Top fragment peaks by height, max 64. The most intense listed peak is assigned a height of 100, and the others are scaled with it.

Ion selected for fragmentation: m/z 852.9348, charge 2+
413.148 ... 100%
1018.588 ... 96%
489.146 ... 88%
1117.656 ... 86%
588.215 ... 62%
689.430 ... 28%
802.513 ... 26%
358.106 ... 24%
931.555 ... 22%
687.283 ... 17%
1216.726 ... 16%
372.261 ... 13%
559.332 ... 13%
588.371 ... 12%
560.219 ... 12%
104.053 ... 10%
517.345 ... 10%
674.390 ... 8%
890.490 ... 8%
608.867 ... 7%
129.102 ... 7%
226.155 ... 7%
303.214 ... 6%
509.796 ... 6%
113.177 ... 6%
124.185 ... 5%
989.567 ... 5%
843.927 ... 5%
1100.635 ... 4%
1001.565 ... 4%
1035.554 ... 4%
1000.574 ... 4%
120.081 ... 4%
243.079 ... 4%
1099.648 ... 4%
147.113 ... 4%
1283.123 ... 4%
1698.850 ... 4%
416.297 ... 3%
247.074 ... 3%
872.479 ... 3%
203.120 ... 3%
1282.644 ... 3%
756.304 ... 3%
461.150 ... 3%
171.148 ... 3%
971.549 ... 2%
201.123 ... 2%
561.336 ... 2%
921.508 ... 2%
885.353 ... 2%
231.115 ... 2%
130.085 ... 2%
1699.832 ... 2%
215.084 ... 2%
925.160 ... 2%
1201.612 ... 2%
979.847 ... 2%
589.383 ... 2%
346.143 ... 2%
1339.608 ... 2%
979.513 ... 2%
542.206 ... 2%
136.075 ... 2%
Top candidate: C(+39.99)VDMVVSELTATIRK
Assignment confidence: 0.75
Competing matches: something else, probability 0.25
Precursor neutral mass: 1703.855 Da
Peak assignments:
* 1018.588 = y9
* 489.146 = b4
* 1117.656 = y10
* 588.215 = b5
* 689.430 = y6
* 802.513 = y7
* 358.106 = b3
* 931.555 = y8
* 687.283 = b6
* 1216.726 = y11
* 559.332 = y10^2
* 560.219 = a5
* 104.053 = Imm-M
* 517.345 = y4
* 674.390 = y12^2
* 608.867 = y11^2
* 129.102 = y1-H2O
* 303.214 = y2
* 509.796 = y9^2
* 843.927 = precursor-H2O^2
* 1100.635 = y10-NH3
* 1001.565 = y9-NH3
* 1000.574 = y9-H2O
* 243.079 = b2
* 1099.648 = y10-H2O
* 147.113 = y1
* 416.297 = y3
* 247.074 = int(DM)
* 203.120 = int(MV-CO)
* 756.304 = b7-H2O
* 461.150 = a4
* 885.353 = b8-H2O
* 231.115 = int(MV)
* 130.085 = y1-NH3
* 215.084 = a2
* 346.143 = int(VDM)

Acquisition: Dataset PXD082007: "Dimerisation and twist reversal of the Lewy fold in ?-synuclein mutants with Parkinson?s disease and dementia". Biological source: Homo sapiens. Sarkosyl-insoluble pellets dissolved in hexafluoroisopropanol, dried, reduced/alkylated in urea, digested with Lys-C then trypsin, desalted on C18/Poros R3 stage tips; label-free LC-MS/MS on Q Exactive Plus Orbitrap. The sample: material: brain; extract: sarkosyl-insoluble fraction; method: label-free LC-MS/MS, Q Exactive Plus. The proteins were cleaved with trypsin. MS2 fragmentation method: HCD.